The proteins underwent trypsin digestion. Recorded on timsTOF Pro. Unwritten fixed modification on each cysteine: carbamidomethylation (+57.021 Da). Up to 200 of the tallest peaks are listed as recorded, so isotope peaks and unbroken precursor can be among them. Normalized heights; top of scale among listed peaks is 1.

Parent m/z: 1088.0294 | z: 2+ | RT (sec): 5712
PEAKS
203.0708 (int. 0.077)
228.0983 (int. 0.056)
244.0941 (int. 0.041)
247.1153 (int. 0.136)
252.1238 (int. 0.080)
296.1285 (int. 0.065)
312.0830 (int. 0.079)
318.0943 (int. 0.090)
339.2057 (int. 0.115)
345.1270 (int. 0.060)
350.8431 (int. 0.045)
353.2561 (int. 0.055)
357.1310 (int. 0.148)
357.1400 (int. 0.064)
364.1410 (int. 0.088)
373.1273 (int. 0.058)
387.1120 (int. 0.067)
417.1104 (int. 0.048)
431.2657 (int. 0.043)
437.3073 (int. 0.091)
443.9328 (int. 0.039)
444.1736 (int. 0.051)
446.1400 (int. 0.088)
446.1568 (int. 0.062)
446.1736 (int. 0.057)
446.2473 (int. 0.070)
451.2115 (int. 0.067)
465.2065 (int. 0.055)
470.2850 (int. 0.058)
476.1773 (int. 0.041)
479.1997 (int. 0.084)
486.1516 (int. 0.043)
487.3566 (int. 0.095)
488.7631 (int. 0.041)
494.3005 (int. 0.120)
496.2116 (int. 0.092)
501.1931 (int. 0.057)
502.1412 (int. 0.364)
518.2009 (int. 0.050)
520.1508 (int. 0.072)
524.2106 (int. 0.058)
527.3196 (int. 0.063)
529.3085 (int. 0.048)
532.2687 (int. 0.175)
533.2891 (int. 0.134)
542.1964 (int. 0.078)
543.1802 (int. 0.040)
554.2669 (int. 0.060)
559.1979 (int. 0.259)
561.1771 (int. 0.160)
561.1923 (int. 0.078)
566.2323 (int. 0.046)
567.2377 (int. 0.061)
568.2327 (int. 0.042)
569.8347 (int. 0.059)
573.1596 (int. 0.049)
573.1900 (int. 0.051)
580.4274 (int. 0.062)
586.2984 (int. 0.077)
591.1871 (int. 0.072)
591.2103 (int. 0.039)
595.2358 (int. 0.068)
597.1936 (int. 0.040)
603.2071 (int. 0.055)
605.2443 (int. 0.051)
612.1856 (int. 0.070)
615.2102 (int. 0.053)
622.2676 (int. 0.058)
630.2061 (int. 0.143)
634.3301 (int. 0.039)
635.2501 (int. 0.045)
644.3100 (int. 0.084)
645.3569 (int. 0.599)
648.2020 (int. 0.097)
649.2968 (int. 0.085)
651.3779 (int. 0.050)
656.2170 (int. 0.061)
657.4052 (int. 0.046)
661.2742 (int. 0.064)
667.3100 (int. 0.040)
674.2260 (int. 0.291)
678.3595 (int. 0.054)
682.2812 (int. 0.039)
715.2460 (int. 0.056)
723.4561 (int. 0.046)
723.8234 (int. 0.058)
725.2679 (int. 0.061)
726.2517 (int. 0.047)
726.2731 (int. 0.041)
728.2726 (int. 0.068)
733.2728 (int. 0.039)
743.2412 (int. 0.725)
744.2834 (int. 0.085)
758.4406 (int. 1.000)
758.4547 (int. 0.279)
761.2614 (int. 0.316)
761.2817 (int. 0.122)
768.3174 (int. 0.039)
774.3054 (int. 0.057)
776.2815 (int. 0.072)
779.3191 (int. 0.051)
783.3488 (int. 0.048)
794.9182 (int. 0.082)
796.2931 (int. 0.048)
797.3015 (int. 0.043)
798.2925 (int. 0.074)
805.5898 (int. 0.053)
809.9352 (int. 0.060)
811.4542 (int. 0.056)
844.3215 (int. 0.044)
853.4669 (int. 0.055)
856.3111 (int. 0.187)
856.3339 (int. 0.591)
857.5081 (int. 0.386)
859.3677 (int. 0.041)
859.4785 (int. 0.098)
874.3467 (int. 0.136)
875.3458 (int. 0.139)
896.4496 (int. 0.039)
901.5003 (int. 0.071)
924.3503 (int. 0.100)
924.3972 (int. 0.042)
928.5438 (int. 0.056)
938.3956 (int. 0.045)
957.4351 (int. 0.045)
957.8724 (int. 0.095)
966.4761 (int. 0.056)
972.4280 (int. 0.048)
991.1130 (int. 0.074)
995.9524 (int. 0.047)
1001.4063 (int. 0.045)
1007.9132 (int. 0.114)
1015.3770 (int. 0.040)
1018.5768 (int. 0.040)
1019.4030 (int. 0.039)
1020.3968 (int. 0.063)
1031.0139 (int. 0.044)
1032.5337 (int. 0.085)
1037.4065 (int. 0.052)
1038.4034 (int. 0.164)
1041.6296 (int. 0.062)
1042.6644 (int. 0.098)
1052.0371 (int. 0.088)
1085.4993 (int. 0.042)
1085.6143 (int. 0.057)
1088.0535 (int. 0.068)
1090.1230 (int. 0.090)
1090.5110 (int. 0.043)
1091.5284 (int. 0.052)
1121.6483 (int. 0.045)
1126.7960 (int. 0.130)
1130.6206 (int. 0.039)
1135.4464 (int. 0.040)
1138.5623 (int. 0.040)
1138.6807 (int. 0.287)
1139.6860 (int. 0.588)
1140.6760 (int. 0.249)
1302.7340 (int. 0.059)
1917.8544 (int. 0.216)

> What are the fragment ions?
y4 (532.2687), y5 (645.3569), y6 (758.4406), y7 (857.5081), y8 (928.5438), y9 (1041.6296), y10 (1138.6807), y11++ (651.3779), b4 (357.1400), b5 (444.1736), b6 (559.1979), b7 (674.2260), b8 (761.2614), b9 (874.3467), b10 (1037.4065), y10-NH3 (1121.6483), b7-H2O (656.2170), b8-H2O (743.2412), b9-H2O (856.3339), b10-H2O (1019.4030), internal GAD (244.0941), internal DSD (318.0943), b9 M+1 (875.3458)

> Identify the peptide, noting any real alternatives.
(ac)-AGADSDDSLYPIAVLIDELR - 90%

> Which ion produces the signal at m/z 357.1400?
You are looking at b4 at m/z 357.1400, which corresponds to the first 4 residues (AGAD), charge 1+.

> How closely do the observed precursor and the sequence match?
The error is -13.8 ppm relative to the theoretical m/z of 1088.0444.

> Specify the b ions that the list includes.
b4, b5, b6, b7, b8, b9 and b10.

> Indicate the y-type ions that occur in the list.
y4, y5, y6, y7, y8, y9, y10 and y11.